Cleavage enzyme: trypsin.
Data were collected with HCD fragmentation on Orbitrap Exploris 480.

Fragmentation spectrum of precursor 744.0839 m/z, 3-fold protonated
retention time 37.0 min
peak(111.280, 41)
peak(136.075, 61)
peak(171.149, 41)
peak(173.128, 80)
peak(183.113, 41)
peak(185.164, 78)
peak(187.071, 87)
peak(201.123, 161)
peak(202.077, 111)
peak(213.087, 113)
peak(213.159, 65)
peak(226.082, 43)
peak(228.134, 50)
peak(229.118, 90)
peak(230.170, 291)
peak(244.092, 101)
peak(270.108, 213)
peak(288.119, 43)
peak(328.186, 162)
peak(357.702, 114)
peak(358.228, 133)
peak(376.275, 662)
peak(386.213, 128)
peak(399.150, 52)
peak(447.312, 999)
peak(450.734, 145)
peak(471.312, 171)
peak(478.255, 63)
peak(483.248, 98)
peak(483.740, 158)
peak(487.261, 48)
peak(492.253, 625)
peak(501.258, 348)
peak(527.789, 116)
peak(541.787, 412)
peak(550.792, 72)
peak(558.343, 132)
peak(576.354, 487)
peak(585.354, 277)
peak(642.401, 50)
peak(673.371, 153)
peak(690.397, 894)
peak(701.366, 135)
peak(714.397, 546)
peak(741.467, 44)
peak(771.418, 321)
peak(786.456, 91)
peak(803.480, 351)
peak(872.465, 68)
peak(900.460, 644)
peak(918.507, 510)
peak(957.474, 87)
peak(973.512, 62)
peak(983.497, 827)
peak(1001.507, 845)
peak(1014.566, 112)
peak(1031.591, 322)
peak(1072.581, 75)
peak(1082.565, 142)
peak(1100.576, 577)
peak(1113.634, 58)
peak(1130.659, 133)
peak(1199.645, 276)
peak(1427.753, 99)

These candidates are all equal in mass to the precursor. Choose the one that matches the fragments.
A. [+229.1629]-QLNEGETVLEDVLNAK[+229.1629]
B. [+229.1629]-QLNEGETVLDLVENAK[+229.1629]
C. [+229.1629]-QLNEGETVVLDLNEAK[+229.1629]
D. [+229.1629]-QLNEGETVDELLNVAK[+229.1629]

C, that is, [+229.1629]-QLNEGETVVLDLNEAK[+229.1629]. Ion matches (b and y): 11 for A, 12 for B, 18 for C and 11 for D.

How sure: 99%
Fragment ions: 173.128 [int. TV-CO] | 183.113 [int. TV-H2O] | 185.164 [int. VL-CO] | 187.071 [int. EG] | 201.123 [int. TV] | 213.159 [int. VL] | 226.082 [int. NE-H2O] | 228.134 [int. LN] | 229.118 [int. LD] | 230.170 [cleaved tag] | 244.092 [int. NE] | 270.108 [int. GET-H2O] | 288.119 [int. GET] | 328.186 [int. VLD] | 358.228 [b1] | 376.275 [y1] | 447.312 [y2] | 471.312 [b2] | 558.343 [y3-H2O] | 576.354 [y3] | 585.354 [b3] | 673.371 [y4-NH3] | 690.397 [y4] | 714.397 [b4] | 771.418 [b5] | 786.456 [y5-NH3] | 803.480 [y5] | 872.465 [a6] | 900.460 [b6] | 918.507 [y6] | 973.512 [a7] | 983.497 [b7-H2O] | 1001.507 [b7] | 1014.566 [y7-NH3] | 1031.591 [y7] | 1072.581 [a8] | 1082.565 [b8-H2O] | 1100.576 [b8] | 1113.634 [y8-NH3] | 1130.659 [y8] | 1199.645 [b9] | 1427.753 [b11]